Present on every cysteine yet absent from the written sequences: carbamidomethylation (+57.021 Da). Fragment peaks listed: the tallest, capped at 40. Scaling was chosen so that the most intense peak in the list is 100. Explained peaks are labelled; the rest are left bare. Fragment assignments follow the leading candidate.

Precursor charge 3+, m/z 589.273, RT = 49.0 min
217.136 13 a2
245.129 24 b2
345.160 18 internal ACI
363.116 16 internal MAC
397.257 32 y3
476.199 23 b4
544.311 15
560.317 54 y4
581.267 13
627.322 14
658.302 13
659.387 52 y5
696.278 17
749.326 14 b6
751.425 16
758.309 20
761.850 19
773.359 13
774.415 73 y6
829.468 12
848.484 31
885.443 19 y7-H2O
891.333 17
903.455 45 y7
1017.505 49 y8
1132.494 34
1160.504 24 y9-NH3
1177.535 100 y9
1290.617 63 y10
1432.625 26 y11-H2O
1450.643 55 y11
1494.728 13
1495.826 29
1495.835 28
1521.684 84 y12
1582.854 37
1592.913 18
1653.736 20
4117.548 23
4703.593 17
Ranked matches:
#1 LMACICNEDVYHLK (99%)
PTMs: only the fixed ones
Elemental formula: C75H120N20O23S3
Explained intensity: 65%
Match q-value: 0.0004

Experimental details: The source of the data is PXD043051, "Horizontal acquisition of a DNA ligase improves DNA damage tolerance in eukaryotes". Sample species: Adineta vaga. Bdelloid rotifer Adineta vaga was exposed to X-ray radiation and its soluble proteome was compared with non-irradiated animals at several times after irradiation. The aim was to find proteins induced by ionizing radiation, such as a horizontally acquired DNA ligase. Experimental condition: material: whole animal soluble protein extract. enzyme=trypsin. What were the spectra measured on? timsTOF Pro.